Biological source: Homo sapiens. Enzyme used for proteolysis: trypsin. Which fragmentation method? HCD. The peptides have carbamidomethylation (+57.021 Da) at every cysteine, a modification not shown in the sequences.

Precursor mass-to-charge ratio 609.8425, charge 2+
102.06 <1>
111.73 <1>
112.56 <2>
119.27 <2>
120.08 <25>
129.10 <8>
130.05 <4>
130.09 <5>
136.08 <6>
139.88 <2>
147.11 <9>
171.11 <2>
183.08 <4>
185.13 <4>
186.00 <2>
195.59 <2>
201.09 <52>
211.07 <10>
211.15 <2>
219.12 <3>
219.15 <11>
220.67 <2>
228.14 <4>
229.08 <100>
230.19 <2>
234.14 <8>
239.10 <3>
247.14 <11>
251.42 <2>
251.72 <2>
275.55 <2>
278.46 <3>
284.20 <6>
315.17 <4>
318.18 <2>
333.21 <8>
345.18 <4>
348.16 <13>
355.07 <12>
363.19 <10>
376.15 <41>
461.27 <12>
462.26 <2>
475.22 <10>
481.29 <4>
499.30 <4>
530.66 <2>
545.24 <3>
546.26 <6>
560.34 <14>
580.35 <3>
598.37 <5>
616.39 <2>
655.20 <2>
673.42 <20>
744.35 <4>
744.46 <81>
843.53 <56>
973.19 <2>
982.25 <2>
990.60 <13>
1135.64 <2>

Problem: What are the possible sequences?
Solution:
#1 [+42.0106]-DAFVAIVQSVK: very strong

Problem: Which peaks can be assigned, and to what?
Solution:
120.08 → imm F
129.10 → y1-H2O
130.05 → a1
130.09 → y1-NH3
147.11 → y1
171.11 → int VA
185.13 → int AI
201.09 → a2
211.07 → b2-H2O
219.12 → int AF
219.15 → int FV-CO
228.14 → int VQ
229.08 → b2
247.14 → int FV
284.20 → int VAI
318.18 → int AFV
333.21 → y3
348.16 → a3
376.15 → b3
461.27 → y4
475.22 → b4
546.26 → b5
560.34 → y5
673.42 → y6
744.46 → y7
843.53 → y8
990.60 → y9

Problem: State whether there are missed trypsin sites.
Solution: Missed sites: 0.

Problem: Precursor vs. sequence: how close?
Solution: m/z (calc) = 609.8401; error = +4.0 ppm.

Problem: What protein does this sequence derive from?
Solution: Annexin A6 (ANXA6, P08133), residues 588 to 598.

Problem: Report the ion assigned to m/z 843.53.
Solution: The peak at m/z 843.53 comes from y8, that is, the last 8 residues (VAIVQSVK), charge 1+.